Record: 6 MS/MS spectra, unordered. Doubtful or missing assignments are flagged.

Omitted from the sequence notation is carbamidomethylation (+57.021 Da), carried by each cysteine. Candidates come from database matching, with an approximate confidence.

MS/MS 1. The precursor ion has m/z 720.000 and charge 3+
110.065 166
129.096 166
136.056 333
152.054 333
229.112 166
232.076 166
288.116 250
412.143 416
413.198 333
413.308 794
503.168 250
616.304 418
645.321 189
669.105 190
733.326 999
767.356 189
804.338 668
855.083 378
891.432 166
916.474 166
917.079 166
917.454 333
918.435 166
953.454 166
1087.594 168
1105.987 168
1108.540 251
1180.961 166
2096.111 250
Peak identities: no assignments
Plausible peptides: not identified

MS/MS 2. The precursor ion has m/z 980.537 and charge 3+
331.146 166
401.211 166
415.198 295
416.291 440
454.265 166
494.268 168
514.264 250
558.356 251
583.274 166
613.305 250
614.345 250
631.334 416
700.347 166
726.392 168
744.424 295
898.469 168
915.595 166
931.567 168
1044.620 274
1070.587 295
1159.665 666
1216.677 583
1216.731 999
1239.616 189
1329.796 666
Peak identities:
| m/z | ion |
|---|---|
| 416.291 | y4 |
| 915.595 | y9 |
| 1159.665 | y11 |
| 1216.677 | y12 |
Plausible peptides: {"MLILT[Phospho]RRVGETLM[Oxidation]IGDEVTVTVLGVK": "speculative, 25%", "M[Oxidation]LILTRRVGET[Phospho]LMIGDEVTVTVLGVK": "speculative, 20%", "M[Oxidation]LILT[Phospho]RRVGETLMIGDEVTVTVLGVK": "speculative, 15%"}
These differ only in where the modification sits.

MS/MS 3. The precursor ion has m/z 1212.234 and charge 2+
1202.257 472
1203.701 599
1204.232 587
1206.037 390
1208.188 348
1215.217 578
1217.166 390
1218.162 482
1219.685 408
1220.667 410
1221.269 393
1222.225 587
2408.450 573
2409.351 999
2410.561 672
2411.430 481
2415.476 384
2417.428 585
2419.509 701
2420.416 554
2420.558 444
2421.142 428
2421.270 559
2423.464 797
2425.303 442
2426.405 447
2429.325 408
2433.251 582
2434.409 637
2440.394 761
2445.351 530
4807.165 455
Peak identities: no assignments
Plausible peptides: unassigned

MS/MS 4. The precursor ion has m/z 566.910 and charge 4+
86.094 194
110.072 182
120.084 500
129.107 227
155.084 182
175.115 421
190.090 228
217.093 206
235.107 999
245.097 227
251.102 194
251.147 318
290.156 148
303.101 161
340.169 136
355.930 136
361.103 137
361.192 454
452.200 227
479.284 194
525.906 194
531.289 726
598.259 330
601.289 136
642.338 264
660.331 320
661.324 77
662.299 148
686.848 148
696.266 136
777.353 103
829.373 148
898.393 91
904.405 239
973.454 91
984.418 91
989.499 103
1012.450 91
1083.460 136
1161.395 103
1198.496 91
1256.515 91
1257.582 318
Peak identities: no assignments
Plausible peptides: unassigned

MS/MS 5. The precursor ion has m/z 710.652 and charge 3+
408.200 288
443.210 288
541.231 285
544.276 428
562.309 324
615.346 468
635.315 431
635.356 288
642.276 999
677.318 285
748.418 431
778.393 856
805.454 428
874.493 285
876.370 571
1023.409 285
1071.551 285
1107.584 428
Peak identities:
| m/z | ion |
|---|---|
| 544.276 | y5-H3PO4 |
| 635.315 | b6 |
| 748.418 | b7 |
| 778.393 | y7-H3PO4 |
| 876.370 | y7 |
| 1023.409 | y8 |
Plausible peptides: {"AANHQIIGSSQM[Oxidation]YATAQS[Phospho]R": "tentative, 50%", "AANHQIIGSSQM[Oxidation]YAT[Phospho]AQSR": "speculative, 35%"}
These differ only in where the modification sits.

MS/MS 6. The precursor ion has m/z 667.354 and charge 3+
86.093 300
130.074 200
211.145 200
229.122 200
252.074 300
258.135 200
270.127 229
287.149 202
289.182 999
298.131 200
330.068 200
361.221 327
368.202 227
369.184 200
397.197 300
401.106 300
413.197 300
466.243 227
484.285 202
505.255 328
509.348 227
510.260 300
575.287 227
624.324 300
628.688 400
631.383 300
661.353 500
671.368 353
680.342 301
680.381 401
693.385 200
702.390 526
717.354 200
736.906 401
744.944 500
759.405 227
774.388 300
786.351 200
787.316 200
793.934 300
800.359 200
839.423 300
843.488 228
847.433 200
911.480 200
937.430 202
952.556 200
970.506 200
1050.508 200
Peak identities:
| m/z | ion |
|---|---|
| 287.149 | a2 |
| 397.197 | b3-NH3 |
| 575.287 | y11++ |
| 624.324 | b5-NH3 |
| 661.353 | prec-H2O+++ |
| 680.342 | y13++ |
| 702.390 | y8-H3PO4 |
| 736.906 | b14++ |
| 744.944 | y15-H3PO4++ |
| 793.934 | y15++ |
| 800.359 | y8 |
| 839.423 | y9-H3PO4 |
| 937.430 | y9 |
| 1050.508 | y10 |
Plausible peptides: {"QWVNLPLVLHGASGLST[Phospho]K": "speculative, 35%", "QWVNLPLVLHGASGLS[Phospho]TK": "speculative, 30%", "QWVNLPLVLHGAS[Phospho]GLSTK": "speculative, 20%"}
These differ only in where the modification sits.

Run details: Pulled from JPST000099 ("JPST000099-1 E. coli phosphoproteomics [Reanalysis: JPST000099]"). The origin of the sample is Escherichia coli. Digestion of the proteins employed trypsin. The instrument was TripleTOF 5600.